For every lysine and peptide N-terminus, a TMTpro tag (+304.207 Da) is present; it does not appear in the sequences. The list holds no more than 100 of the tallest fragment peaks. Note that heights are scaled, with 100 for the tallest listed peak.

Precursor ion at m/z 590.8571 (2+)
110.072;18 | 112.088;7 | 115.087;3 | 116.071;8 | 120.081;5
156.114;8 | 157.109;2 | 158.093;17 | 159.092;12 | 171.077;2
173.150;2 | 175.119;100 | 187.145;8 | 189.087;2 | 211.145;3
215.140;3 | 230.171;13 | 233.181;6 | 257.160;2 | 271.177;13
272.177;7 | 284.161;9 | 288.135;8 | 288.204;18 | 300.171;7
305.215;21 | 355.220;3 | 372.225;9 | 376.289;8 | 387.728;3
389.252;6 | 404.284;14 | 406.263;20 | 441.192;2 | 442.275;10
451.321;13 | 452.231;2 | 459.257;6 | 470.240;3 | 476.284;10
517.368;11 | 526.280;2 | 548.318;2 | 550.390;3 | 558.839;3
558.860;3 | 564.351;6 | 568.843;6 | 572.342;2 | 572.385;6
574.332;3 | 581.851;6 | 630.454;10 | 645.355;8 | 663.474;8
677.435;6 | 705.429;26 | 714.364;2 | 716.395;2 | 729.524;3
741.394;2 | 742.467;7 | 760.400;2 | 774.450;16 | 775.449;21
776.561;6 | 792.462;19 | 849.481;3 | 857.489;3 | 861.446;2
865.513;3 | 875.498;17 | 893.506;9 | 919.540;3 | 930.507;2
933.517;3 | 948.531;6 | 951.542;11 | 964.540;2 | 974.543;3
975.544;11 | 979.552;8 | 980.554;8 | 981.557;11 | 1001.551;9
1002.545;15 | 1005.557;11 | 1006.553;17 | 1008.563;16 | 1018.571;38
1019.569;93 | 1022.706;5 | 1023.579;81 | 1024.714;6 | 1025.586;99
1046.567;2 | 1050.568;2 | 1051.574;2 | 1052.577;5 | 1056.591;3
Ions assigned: 175.12 y1 +R | 288.20 y2 +I | 389.25 y3 +T | 476.28 y4 +S | 775.45 y6 +WL | 406.26 b1 +T | 705.43 b3 +WL | 792.46 b4 +S | 893.51 b5 +T | 157.11 y1-H2O | 158.09 y1-NH3 | 271.18 y2-NH3 | 372.23 y3-NH3 | 459.26 y4-NH3 | 572.34 y5-NH3 | 574.33 b2-H2O | 774.45 b4-H2O | 875.50 b5-H2O | 564.35 a2 | 677.44 a3 | 865.51 a5 | 581.85 precursor-H2O^2 | 112.09 R-NH3 immonium | 159.09 W immonium | 305.22 whole tag
Peptide call: TWLSTIR (95%)
Chemical formula: C48[13C]7H90N12[15N]2O14 | Theoretical neutral mass: 1179.6936 Da | Matched intensity: 34% | Backbone bonds with an ion: 5 of 6 | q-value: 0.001 | Protein: Tapasin (Tapbp, Q9R233) | Location: 350-356 | Species: Mus musculus | Residues whose order the peaks leave open: W2-L3

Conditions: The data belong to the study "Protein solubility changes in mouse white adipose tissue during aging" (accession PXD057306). Taxon: Mus musculus. Experimental condition: run type: fraction series; material: white adipose tissue; fraction: basic pH reverse phase fraction 40. Proteolysis was carried out with trypsin. Spectra were acquired by HCD fragmentation; the instrument was Q Exactive HF.